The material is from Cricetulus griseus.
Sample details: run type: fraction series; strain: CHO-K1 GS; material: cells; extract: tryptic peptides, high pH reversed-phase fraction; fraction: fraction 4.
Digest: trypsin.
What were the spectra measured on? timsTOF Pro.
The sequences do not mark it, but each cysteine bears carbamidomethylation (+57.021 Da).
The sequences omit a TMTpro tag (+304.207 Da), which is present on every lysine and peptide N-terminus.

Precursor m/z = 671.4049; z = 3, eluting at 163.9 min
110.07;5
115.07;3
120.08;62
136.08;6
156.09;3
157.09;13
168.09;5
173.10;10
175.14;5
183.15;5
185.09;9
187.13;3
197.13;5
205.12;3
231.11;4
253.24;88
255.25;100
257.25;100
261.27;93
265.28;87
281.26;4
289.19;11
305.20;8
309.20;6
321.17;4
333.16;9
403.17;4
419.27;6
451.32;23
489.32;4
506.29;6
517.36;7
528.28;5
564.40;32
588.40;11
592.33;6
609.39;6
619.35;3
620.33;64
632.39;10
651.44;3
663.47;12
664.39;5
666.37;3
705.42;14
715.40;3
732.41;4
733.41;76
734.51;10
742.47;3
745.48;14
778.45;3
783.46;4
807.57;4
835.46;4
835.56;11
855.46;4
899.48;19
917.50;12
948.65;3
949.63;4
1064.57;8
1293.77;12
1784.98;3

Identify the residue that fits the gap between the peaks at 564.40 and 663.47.
A difference of 99.07 is observed; it matches valine (V), residue mass 99.07.

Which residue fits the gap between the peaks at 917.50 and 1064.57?
The difference is 147.07, which corresponds to phenylalanine (F), residue mass 147.07.

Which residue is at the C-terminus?
That is lysine (K).

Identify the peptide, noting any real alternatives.
NSNLPSFLTAVLK
Conf.: 99%

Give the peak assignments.
b_4 = 733.41, b_3 = 620.33, imm F = 120.08, y_2 = 564.40, y_1 = 451.32, b_6-H2O = 899.48, a_4 = 705.42, b_6 = 917.50, y_3 = 663.47, y_5 = 835.56, y_4 = 734.51, b_7 = 1064.57, a_3 = 592.33, b_2 = 506.29, b_4-H2O = 715.40, y_6 = 948.65

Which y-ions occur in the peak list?
y1, y2, y3, y4, y5 and y6.

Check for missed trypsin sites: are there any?
None.

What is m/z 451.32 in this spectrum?
At m/z 451.32 the ion is y_1, which denotes the last residue (K), charge 1+.